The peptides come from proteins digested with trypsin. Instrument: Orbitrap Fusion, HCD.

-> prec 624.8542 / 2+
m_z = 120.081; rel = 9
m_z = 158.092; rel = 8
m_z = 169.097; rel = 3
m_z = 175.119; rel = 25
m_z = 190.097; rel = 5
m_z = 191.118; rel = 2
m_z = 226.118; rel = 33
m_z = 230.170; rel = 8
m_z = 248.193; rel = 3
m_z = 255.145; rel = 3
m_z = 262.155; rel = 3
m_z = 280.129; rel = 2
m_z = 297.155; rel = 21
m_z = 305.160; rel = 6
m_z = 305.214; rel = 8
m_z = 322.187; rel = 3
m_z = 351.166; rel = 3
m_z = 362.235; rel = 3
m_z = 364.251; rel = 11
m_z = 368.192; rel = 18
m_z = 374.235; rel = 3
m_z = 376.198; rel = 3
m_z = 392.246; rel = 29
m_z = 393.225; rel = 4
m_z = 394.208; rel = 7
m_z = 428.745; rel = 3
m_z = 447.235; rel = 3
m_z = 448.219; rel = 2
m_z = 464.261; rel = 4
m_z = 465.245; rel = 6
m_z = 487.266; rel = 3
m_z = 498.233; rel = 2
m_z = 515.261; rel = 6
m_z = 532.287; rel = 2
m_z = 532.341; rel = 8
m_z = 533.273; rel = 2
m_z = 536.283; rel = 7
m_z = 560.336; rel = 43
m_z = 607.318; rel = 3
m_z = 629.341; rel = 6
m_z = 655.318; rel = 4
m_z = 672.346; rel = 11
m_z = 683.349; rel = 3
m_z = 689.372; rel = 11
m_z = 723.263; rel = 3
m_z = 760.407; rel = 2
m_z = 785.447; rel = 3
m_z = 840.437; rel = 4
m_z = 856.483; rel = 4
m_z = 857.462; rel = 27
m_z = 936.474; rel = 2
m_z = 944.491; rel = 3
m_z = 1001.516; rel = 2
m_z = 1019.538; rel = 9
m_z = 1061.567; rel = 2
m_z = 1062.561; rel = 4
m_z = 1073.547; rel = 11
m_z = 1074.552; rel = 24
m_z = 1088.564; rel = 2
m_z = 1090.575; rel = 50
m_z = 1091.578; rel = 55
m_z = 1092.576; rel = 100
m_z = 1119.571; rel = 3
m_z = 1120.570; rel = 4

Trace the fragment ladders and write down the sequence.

Precursor (2+) at m/z 624.8542: neutral mass 1247.694 Da.

y series, read from the C-terminus, beginning at water plus a proton (19.018):
y1 175.119: +156.101 = R
y2 322.187: +147.068 = F
y3 393.225: +71.038 = A
y4 464.261: +71.036 = A
y6 689.372: +225.111 = a gap that could be P + Q
y7 760.407: +71.035 = A
y8 857.462: +97.055 = P
Gap from the last y ion to MH+: 391.24 = S with the terminal +304.21

b ladder from the N-terminus, baseline proton = 1.007:
b1 392.246: +391.239 = S with the terminal +304.21
b3 560.336: +168.090 = a gap that could be A + P
b5 785.447: +225.111 = a gap that could be P + Q
b6 856.483: +71.036 = A
Subtracting water and the last b ion from MH+: 374.21 = an unresolved gap

Reading, N- to C-terminus: [TMTpro]-SPA<gap 225.111>AAFR (unresolved stretches are given as masses).

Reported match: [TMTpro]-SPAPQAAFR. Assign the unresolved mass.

The gap of 225.111 is PQ, calculated 225.111.
Calculated mass 1247.695 Da; observed 1247.694 Da.

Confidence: confident
Fragment assignments: 120.081 = Imm-F, 158.092 = y1-NH3, 175.119 = y1, 297.155 = int. APQ, 305.160 = y2-NH3, 305.214 = tag ion, 322.187 = y2, 364.251 = a1, 368.192 = int. APQA, 376.198 = y3-NH3, 392.246 = b1, 393.225 = y3, 394.208 = int. PAPQ, 447.235 = y4-NH3, 464.261 = y4, 465.245 = int. PAPQA, 515.261 = int. PQAAF, 532.341 = a3, 536.283 = int. PAPQAA, 560.336 = b3, 672.346 = y6-NH3, 689.372 = y6, 760.407 = y7, 785.447 = b5, 840.437 = y8-NH3, 856.483 = b6, 857.462 = y8